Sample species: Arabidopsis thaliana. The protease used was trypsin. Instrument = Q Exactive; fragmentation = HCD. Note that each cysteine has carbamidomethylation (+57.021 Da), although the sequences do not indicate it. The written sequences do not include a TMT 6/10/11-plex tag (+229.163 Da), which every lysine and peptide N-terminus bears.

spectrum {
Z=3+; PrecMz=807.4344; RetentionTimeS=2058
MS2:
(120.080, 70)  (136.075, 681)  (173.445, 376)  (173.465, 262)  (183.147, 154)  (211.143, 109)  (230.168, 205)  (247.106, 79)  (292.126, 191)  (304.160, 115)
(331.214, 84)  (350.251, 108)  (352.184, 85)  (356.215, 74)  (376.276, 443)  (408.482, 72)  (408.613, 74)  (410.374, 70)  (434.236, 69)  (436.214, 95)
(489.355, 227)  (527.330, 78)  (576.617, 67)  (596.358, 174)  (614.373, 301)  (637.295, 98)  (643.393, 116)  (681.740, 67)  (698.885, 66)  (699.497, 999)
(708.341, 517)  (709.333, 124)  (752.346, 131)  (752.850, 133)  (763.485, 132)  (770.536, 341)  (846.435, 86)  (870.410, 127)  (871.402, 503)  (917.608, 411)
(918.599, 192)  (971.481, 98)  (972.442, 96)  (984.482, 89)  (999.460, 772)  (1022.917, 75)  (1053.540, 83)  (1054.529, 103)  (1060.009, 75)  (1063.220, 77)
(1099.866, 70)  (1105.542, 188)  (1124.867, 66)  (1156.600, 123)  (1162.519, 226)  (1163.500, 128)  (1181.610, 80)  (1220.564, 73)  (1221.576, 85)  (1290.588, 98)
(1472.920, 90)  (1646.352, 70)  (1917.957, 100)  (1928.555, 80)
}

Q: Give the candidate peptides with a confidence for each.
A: YEDAYQYQNVFAPLIK
ID confidence: 99%

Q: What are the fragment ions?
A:
y4	699.497
b6	999.460
imm. Y	136.075
b4	708.341
b5	871.402
y1	376.276
y6	917.608
y5	770.536
y2	489.355
b7	1162.519
whole tag	230.168
internal PL-CO	183.147
internal PL	211.143
y4^2	350.251
b3	637.295
b8	1290.588
imm. F	120.080

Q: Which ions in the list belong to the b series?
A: b3, b4, b5, b6, b7 and b8.

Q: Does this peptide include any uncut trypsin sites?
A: No missed sites.

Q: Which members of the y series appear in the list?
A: y1, y2, y4, y5 and y6.